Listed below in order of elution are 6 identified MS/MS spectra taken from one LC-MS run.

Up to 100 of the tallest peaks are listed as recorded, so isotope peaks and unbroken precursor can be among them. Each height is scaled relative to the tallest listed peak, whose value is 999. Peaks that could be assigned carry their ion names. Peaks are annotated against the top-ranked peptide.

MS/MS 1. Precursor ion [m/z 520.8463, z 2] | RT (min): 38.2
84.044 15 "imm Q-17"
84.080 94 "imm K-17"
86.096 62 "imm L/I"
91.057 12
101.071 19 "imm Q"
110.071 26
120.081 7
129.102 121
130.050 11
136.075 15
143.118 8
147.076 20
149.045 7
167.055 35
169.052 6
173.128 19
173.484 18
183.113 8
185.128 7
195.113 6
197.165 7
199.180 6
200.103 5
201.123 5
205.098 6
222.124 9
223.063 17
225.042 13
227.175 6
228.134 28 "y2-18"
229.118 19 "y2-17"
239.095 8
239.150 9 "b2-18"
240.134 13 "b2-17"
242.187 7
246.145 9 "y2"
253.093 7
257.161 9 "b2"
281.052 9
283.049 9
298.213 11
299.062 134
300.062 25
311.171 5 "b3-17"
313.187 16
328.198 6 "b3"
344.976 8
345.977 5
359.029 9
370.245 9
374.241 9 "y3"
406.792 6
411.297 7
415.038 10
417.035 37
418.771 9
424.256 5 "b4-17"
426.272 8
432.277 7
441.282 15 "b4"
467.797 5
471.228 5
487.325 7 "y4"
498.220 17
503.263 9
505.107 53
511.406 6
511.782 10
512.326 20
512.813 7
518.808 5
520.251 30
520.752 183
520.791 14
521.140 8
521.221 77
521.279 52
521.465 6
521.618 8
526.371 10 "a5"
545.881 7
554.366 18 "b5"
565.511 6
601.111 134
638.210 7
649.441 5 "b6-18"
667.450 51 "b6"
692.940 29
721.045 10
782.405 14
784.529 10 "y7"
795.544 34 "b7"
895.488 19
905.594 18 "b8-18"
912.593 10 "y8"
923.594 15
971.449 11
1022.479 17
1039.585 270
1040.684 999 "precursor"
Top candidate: KQAIILKQV
Confidence in the match: highly likely
Alternative assignments: -
Calculated monoisotopic mass: 1039.6754 Da | Error: +2.6 ppm | Share of listed intensity explained: 45%

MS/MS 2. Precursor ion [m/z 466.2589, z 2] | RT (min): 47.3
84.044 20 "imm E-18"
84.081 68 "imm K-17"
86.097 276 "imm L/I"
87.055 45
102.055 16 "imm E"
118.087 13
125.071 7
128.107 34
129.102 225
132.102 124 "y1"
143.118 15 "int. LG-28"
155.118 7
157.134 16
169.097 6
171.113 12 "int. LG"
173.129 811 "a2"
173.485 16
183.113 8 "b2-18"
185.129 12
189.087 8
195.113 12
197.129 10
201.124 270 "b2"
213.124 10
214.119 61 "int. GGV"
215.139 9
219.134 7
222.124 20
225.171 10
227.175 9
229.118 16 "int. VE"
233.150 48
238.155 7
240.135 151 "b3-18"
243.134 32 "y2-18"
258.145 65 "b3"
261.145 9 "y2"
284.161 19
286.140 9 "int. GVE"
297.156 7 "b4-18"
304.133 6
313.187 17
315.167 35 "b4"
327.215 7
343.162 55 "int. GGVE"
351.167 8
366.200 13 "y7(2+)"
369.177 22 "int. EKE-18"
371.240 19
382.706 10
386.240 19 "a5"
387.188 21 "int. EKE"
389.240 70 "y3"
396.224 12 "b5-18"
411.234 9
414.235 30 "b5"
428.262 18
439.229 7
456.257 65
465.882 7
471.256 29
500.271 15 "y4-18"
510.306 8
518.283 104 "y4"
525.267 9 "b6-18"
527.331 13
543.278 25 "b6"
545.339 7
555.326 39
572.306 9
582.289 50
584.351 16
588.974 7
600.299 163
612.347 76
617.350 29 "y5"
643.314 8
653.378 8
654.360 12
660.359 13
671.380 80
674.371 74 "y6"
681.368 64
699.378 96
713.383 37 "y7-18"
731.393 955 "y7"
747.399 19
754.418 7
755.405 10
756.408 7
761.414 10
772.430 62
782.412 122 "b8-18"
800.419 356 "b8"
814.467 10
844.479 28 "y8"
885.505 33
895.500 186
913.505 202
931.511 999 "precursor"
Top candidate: SLGGVEKEL
Confidence in the match: almost certain
Alternative assignments: -
Calculated monoisotopic mass: 930.5022 Da | Error: +1.1 ppm | Share of listed intensity explained: 72%
Looks chimeric with: RLGEVGSTL (2+), giving 233.150 = y2; 327.215 = b3; 456.257 = b4; 555.326 = b5; 612.347 = b6; 699.378 = b7

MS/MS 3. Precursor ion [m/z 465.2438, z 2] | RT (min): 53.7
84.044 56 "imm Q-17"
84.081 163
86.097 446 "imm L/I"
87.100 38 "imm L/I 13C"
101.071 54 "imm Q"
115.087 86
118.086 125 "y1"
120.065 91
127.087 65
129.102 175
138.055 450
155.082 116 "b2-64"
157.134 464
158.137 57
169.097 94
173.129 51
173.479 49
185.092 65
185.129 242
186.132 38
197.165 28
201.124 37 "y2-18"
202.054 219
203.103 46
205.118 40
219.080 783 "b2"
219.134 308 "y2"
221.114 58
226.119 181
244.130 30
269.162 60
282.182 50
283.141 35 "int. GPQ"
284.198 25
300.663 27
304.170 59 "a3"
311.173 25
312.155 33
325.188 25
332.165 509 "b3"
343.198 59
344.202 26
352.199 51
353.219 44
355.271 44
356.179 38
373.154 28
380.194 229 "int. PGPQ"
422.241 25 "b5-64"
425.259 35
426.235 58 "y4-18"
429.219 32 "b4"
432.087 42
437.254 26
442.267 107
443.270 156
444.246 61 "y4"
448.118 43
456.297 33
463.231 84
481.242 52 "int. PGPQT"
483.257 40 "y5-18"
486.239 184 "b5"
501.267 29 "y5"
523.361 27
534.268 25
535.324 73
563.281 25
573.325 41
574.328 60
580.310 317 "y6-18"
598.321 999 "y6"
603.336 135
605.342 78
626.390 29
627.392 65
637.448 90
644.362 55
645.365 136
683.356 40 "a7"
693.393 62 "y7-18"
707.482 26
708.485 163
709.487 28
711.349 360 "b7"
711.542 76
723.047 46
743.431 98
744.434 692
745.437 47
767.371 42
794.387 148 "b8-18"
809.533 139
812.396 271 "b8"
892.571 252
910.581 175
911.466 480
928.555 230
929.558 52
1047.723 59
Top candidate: AM(+15.99)IPGPQTV
Confidence in the match: almost certain
Alternative assignments: -
Calculated monoisotopic mass: 928.4688 Da | Error: +4.6 ppm | Share of listed intensity explained: 43%
Looks chimeric with: AIVDKVPSV (2+), giving 185.129 = b2; 205.118 = y2; 284.198 = b3; 626.390 = b6; 644.362 = y6; 743.431 = y7

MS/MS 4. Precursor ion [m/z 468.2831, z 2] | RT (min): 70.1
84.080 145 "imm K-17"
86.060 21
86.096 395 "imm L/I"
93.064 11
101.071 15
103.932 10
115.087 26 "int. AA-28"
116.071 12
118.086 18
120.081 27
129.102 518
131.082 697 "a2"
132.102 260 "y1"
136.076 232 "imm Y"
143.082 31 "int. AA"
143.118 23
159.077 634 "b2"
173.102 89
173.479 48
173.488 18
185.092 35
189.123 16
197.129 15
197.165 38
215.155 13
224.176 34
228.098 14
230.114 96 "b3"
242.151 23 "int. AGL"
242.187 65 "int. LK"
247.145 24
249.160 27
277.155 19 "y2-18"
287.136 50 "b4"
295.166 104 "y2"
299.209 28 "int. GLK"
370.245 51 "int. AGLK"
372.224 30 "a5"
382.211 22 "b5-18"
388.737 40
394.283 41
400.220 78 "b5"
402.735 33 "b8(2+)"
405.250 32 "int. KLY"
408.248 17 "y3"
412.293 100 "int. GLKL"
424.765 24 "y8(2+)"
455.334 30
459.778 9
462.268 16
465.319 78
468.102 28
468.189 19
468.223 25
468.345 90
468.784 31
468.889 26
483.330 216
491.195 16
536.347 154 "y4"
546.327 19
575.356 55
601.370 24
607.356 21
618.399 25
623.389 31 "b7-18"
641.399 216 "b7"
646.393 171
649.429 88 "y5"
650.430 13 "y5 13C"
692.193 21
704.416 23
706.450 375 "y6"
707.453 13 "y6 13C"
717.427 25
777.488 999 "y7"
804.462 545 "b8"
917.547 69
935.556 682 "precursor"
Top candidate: SAAGLKLYL
Confidence in the match: almost certain
Alternative assignments: -
Calculated monoisotopic mass: 934.5488 Da | Error: +3.1 ppm | Share of listed intensity explained: 75%

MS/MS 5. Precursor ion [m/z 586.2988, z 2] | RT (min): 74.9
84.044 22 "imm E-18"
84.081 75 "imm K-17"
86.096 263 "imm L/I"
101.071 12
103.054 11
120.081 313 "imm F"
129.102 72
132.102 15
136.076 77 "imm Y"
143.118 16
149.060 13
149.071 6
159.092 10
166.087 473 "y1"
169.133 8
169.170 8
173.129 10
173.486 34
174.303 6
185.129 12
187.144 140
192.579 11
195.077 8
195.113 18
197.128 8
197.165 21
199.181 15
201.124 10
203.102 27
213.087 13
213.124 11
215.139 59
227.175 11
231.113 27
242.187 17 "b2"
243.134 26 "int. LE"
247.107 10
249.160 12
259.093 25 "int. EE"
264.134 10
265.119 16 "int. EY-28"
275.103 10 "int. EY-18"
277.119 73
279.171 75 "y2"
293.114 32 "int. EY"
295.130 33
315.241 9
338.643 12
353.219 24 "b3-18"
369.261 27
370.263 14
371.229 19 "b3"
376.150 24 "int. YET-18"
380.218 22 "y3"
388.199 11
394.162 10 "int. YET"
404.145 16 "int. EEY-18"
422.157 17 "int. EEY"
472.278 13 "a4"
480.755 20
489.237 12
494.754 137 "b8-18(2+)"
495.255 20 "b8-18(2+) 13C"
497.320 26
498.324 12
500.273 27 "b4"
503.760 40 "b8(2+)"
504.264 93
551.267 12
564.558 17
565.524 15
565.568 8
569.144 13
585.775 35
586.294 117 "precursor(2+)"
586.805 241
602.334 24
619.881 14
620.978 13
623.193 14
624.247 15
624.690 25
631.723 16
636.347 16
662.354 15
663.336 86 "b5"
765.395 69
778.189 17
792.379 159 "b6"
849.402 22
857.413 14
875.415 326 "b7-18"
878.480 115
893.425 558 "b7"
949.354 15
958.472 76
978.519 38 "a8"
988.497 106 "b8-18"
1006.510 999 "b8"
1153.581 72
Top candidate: KLEEYETLF
Confidence in the match: almost certain
Alternative assignments: -
Calculated monoisotopic mass: 1170.5809 Da | Error: +1.9 ppm | Share of listed intensity explained: 69%
Looks chimeric with: TLMKQYIEF (2+), giving 215.139 = b2; 295.130 = y2; 602.334 = b5; 765.395 = b6; 878.480 = b7; 958.472 = y7

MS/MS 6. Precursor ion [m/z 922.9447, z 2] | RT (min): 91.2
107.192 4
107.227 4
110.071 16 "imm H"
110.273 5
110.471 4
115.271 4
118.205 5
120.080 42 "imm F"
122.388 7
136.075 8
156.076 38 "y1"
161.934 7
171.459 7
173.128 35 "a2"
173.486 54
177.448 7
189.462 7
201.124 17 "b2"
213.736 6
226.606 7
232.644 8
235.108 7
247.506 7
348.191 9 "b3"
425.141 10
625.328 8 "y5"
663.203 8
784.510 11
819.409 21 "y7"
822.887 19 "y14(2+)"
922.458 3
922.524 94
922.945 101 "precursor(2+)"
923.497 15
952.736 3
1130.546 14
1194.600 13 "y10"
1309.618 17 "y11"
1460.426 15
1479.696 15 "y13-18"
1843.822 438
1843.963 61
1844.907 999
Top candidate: SLFSTDFLDGHDLQLH
Confidence in the match: highly likely
Alternative assignments: -
Calculated monoisotopic mass: 1843.8741 Da | Error: +0.4 ppm | Share of listed intensity explained: 16%

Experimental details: organism=Homo sapiens. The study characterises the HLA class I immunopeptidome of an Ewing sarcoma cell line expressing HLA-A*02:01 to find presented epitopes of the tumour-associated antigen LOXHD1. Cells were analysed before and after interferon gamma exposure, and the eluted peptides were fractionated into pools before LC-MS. Experimental condition: run type: fraction series; strain: SK-N-MC expressing HLA-A*02:01; material: cells; health: Ewing sarcoma; treatment: untreated; extract: HLA class I peptides (bb7.2 immunoprecipitation); fraction: 7. No protease was added before measurement. MS/MS acquired on Orbitrap Fusion.